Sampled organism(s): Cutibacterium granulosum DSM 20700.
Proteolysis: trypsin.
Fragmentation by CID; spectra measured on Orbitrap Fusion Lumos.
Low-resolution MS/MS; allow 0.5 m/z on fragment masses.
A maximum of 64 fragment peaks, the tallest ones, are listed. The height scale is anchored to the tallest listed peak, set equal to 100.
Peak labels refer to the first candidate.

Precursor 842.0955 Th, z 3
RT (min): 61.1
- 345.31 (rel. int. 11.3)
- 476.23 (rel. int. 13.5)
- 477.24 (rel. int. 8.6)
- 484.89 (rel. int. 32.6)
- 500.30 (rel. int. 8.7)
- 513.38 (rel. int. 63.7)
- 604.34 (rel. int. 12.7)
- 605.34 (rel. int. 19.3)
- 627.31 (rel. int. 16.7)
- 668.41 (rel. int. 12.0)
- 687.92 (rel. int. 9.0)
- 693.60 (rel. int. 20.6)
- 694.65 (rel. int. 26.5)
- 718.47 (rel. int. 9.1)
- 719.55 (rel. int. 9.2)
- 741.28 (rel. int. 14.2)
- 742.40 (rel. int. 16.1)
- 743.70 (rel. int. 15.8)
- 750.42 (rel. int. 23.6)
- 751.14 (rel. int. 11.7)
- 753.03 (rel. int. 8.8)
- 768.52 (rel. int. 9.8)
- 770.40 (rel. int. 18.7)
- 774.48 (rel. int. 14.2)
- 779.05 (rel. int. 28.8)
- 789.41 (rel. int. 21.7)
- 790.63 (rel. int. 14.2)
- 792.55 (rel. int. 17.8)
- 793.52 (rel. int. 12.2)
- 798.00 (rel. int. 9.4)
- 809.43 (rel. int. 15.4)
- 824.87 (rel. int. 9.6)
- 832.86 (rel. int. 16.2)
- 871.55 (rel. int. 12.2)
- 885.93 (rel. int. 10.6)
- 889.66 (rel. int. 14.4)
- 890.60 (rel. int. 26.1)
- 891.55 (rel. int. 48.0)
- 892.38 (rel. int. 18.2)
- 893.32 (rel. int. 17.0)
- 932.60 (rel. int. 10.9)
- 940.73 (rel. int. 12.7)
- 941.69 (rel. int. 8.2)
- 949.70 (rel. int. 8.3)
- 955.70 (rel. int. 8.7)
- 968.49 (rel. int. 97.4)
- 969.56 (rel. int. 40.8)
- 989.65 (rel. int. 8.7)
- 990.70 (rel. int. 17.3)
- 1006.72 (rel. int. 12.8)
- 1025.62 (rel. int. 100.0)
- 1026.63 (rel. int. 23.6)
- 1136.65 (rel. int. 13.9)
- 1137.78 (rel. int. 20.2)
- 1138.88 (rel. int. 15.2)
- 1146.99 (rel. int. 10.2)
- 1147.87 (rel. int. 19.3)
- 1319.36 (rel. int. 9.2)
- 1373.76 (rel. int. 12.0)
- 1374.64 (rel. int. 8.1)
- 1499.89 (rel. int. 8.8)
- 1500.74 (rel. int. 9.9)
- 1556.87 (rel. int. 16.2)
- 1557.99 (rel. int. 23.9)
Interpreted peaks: 345.31: y3 +LGR | 513.38: y5 +PA | 742.40: y7 +DN | 871.55: y8 +E | 968.49: y9 +P | 484.89: y9²⁺ | 1025.62: y10 +G | 1499.89: b15 | 750.42: b15²⁺ | 1556.87: b16 +G | 779.05: b16²⁺ | 891.55: b18²⁺ +PE | 949.70: b19²⁺ +D | 1006.72: b20²⁺ +N | 627.31: y6 or y12²⁺ | 969.56: y9 iso1 | 1026.63: y10 iso1 | 1500.74: b15 iso1
Interpretation: TLDAGADKPLAFADLGPEDNPALGR
Confidence: very likely, 90%
Modifications: none
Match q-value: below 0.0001
Precursor neutral mass: 2523.265 Da